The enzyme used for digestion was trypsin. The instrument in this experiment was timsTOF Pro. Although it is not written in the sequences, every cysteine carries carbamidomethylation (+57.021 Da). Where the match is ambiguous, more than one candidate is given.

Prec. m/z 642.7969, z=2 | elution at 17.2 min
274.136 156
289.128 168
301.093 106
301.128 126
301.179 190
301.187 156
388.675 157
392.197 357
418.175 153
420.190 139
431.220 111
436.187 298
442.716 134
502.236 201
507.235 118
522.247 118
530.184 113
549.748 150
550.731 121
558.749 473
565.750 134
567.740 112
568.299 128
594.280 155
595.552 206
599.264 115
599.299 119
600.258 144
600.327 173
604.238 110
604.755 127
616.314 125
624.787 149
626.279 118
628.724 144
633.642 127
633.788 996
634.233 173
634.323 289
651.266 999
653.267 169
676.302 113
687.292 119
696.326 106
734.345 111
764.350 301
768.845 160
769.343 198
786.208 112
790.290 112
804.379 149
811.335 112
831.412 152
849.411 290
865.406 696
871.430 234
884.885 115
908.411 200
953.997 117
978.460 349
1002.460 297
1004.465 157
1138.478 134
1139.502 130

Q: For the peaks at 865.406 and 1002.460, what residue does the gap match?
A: The two peaks differ by 137.054; this matches histidine (H), residue mass 137.059.

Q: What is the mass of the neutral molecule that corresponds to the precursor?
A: 1283.579 Da [(m/z − 1.00728) × 2].

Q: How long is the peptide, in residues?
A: It contains 11 residues.

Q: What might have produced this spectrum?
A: PANHTISQECK
Estimated confidence: 99%

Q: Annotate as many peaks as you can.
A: 289.128 (y2-H2O), 392.197 (a4), 418.175 (y3-H2O), 420.190 (b4), 436.187 (y3), 549.748 (y9-H2O 2+), 558.749 (y9 2+), 594.280 (y10 2+), 616.314 (b6-H2O), 633.788 (precursor-H2O 2+), 634.233 (y5-NH3), 634.323 (b6), 651.266 (y5), 764.350 (y6), 831.412 (b8-H2O), 849.411 (b8), 865.406 (y7), 978.460 (b9), 1002.460 (y8), 1138.478 (b10)

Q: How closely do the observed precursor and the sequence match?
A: Calculated m/z: 642.8037; error: -10.6 ppm.

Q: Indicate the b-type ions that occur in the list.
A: b4, b6, b8, b9 and b10.